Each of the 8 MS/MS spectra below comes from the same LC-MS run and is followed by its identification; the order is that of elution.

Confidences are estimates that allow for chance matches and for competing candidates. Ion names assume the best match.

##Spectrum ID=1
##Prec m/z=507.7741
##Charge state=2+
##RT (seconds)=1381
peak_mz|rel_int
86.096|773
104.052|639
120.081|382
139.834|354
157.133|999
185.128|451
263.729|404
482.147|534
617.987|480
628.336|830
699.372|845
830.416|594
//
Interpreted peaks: y6 (628.34), y7 (699.37), y8 (830.42), b2 (185.13), a2 (157.13), imm(L/I) (86.10), imm(M) (104.05)
Possible sequences:
1. ALMAGLSSHK (confidence 90%)
Mods: none; Calculated monoisotopic mass: 1013.5328 Da; Observed mass: 1013.534 Da

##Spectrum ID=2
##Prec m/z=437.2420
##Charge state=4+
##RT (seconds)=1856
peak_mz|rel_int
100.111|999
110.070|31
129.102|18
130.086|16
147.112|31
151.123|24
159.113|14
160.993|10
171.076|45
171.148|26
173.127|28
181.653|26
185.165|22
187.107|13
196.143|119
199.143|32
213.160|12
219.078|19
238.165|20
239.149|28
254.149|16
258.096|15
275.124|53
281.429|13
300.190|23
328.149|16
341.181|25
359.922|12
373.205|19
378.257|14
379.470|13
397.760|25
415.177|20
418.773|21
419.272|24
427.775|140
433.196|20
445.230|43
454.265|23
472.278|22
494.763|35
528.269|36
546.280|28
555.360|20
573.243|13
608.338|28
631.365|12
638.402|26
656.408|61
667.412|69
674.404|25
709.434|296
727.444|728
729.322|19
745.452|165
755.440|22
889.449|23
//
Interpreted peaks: y1 (147.11), y6 (608.34), y7++ (373.21), y9 (889.45), y9++ (445.23), y10++ (494.76), b2 (275.12), b4 (433.20), b5 (546.28), y1-H2O (129.10), y1-NH3 (130.09), b3-H2O (328.15), b4-H2O (415.18), b5-H2O (528.27), imm(H) (110.07)
Possible sequences:
1. HHASILVVGSHGYGAIK (confidence 90%)
Mods: none; Calculated monoisotopic mass: 1744.9373 Da; Observed mass: 1744.939 Da

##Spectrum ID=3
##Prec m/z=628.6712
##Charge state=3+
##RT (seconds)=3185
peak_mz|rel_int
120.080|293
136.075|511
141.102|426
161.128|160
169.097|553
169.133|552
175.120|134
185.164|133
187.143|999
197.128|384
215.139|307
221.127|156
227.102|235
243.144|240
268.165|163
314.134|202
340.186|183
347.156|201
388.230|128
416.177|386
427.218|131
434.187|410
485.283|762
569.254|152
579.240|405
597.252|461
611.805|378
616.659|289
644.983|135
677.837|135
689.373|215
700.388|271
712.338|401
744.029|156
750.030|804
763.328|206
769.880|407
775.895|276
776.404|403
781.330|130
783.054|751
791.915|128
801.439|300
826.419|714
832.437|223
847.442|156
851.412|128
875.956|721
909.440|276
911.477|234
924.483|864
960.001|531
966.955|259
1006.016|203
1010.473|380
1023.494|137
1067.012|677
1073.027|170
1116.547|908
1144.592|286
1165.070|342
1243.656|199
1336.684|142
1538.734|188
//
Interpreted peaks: y1 (175.12), y6 (700.39), y7 (801.44), y10 (1144.59), y11 (1243.66), y14++ (791.92), b2 (215.14), y8-H2O (911.48), y15-H2O++ (826.42), b2-H2O (197.13), a2 (187.14), imm(F) (120.08)
Possible sequences:
1. TLSPEIVNTQTGAFLHR (confidence 90%)
Mods: none; Calculated monoisotopic mass: 1882.9901 Da; Observed mass: 1882.992 Da

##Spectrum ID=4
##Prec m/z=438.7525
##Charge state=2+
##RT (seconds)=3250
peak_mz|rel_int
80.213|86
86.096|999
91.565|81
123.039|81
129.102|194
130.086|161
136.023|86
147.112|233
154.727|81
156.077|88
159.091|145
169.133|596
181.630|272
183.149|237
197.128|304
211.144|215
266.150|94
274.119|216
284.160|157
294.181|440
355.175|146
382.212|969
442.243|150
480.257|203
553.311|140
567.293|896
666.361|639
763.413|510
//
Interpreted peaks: y1 (147.11), y2 (294.18), y3 (480.26), y4 (567.29), y5 (666.36), y6 (763.41), y6++ (382.21), b2 (211.14), y1-H2O (129.10), y1-NH3 (130.09), a2 (183.15), int. PV-CO (169.13), int. PV (197.13), int. PVS-H2O (266.15), int. SW (274.12), int. PVS (284.16), imm(L/I) (86.10), imm(W) (159.09)
Possible sequences:
1. LPVSWFK (confidence 99%)
Mods: none; Calculated monoisotopic mass: 875.4905 Da; Observed mass: 875.490 Da

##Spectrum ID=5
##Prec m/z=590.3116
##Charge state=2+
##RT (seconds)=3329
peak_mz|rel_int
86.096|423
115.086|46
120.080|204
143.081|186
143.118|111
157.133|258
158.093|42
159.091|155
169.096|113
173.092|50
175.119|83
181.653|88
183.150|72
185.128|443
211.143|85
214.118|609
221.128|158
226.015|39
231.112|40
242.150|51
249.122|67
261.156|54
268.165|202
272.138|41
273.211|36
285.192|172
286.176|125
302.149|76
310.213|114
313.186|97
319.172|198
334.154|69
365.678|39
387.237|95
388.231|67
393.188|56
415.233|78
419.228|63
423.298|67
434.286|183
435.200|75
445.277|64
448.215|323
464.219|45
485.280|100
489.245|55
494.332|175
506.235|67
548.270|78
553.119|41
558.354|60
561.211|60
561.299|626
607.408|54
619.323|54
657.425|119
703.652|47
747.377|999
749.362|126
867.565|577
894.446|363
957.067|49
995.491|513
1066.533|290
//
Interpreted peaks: y1 (175.12), y3 (319.17), y4 (448.22), y5 (561.30), y6 (747.38), y7 (894.45), y8 (995.49), y9 (1066.53), b2 (185.13), b3 (286.18), b5 (619.32), y1-NH3 (158.09), y3-NH3 (302.15), y6-NH3++ (365.68), y8-H2O++ (489.25), b3-H2O (268.17), b4-H2O (415.23), a2 (157.13), int. AT (173.09), int. TF-CO (221.13), int. TF-H2O (231.11), int. TF (249.12), int. FW (334.15), int. TFW (435.20), imm(L/I) (86.10), imm(F) (120.08), imm(W) (159.09)
Possible sequences:
1. IATFWIESGR (confidence 99%)
Mods: none; Calculated monoisotopic mass: 1178.6084 Da; Observed mass: 1178.609 Da

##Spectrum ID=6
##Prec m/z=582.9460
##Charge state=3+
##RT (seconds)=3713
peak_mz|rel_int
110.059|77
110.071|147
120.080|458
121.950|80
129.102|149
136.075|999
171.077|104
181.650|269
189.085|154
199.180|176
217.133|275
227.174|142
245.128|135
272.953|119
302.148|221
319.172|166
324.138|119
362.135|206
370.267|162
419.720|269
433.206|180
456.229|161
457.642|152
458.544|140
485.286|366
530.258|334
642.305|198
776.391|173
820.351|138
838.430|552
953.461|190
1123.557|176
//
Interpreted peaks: y3 (319.17), y4 (456.23), y5 (642.31), y7 (838.43), y7++ (419.72), y8 (953.46), y10 (1123.56), y2-NH3 (245.13), y3-NH3 (302.15), b3-H2O (362.14), a2 (189.09), int. FGLD (433.21), int. PFGLD (530.26), imm(H) (110.07), imm(F) (120.08), imm(Y) (136.08)
Possible sequences:
1. DTYPFGLDPVWHGSR (confidence 90%)
Mods: none; Calculated monoisotopic mass: 1745.8162 Da; Observed mass: 1745.816 Da

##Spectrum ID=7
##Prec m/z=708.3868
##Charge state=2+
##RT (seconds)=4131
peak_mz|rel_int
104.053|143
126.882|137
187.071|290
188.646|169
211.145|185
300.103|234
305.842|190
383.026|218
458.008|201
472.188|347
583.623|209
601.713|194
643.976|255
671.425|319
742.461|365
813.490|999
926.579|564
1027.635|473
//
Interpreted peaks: y6 (671.43), y7 (742.46), y8 (813.49), y9 (926.58), y10 (1027.64), b2 (187.07), b3-H2O (300.10), b5-H2O (472.19), imm(M) (104.05)
Possible sequences:
1. EGMATLAALNVLGR (confidence 90%)
Mods: none; Calculated monoisotopic mass: 1414.7602 Da; Observed mass: 1414.759 Da

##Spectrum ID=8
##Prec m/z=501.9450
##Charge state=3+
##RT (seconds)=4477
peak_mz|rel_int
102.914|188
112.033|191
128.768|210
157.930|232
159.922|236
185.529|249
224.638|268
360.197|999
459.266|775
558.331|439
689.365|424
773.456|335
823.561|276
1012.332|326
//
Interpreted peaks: y4 (360.20), y5 (459.27), y6 (558.33), y7 (689.37)
Possible sequences:
1. ASELTTVLMVVGAGR (confidence 90%)
Mods: none; Calculated monoisotopic mass: 1502.8127 Da; Observed mass: 1502.813 Da

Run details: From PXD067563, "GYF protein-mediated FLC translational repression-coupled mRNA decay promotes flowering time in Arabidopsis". The biological source of the sample is Arabidopsis thaliana. Sample conditions: material: seedlings; time: 1 week old; genotype: wild type; treatment: GFP-Trap pull-down; extract: GFP-Trap immunoprecipitate, on-bead digest. Enzyme: trypsin. The peptide ions were fragmented by HCD; the mass spectrometer was Orbitrap Eclipse.